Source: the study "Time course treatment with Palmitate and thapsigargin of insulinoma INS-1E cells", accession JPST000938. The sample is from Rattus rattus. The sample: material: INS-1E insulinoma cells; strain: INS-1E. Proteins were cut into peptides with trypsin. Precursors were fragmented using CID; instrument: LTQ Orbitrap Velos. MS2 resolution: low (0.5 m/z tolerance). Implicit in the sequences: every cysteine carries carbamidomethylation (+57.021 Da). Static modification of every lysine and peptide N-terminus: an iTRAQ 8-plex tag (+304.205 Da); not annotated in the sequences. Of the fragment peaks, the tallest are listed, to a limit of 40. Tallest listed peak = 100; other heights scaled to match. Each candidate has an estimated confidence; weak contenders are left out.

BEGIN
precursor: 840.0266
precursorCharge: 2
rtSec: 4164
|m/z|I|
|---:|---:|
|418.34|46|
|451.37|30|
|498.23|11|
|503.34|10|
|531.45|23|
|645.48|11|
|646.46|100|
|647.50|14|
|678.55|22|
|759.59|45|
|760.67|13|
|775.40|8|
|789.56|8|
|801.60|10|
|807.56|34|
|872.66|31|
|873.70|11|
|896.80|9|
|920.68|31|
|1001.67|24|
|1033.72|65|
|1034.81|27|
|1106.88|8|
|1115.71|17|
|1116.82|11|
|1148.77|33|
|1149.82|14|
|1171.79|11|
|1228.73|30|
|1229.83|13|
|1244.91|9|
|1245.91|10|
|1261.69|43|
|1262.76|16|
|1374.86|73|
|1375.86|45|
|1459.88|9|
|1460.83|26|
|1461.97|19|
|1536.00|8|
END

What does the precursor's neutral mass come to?
The neutral mass is 1678.039 Da, from (m/z − 1.00728) × 2.

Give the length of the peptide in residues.
It has 9 residues.

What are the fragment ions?
451.37 (y1 +K), 678.55 (y3 +NL), 807.56 (y4 +E), 920.68 (y5 +I), 1033.72 (y6 +L), 1148.77 (y7 +D), 1261.69 (y8 +L), 418.34 (b1 +L), 531.45 (b2 +L), 646.46 (b3 +D), 759.59 (b4 +L), 872.66 (b5 +I), 1001.67 (b6 +E), 1115.71 (b7 +N), 1228.73 (b8 +L), 789.56 (y4-H2O), 503.34 (a2), 647.50 (b3 M+1), 760.67 (b4 M+1), 873.70 (b5 M+1), 1034.81 (y6 M+1), 1116.82 (b7 M+1), 1149.82 (y7 M+1), 1229.83 (b8 M+1), 1262.76 (y8 M+1)

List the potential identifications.
- LLDLIENLK, probability 99%

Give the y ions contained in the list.
y1, y3, y4, y5, y6, y7 and y8.

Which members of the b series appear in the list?
b1, b2, b3, b4, b5, b6, b7 and b8.

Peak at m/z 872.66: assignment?
m/z 872.66 corresponds to b5, i.e. the first 5 residues (LLDLI), charge 1+.